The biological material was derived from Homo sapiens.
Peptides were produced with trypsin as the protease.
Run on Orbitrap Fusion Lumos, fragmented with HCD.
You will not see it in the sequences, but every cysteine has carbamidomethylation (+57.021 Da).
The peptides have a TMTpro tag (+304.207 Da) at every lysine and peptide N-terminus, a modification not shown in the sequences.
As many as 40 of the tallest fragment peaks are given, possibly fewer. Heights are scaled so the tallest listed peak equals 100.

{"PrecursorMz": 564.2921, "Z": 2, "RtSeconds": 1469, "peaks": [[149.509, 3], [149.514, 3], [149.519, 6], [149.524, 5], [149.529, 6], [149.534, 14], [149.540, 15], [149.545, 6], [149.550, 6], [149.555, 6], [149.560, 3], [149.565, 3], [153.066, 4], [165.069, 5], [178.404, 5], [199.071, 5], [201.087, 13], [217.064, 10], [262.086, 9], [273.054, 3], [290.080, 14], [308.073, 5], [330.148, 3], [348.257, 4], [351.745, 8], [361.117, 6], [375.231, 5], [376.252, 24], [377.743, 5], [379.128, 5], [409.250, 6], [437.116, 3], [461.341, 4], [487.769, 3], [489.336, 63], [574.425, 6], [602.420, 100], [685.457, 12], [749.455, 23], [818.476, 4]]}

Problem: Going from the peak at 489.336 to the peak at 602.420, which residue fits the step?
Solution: Between the peaks lies a gap of 113.084, matching leucine or isoleucine (L/I), for which the residue mass is 113.084.

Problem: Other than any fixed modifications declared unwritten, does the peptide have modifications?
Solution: Yes, this peptide carries oxidation on M4.

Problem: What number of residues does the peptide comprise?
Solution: Number of residues: 7.

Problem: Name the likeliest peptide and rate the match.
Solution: ALLM(ox)CEA (90%)

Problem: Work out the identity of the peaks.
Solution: 201.09 is y2-H2O, 262.09 is internal-CE-CO, 290.08 is internal-CE, 308.07 is internal-M(ox)C, 348.26 is a1, 361.12 is y3-H2O, 376.25 is b1, 379.13 is y3, 437.12 is internal-M(ox)CE, 461.34 is a2, 489.34 is b2, 574.43 is a3, 602.42 is b3, 685.46 is b4-CH4SO, 749.46 is b4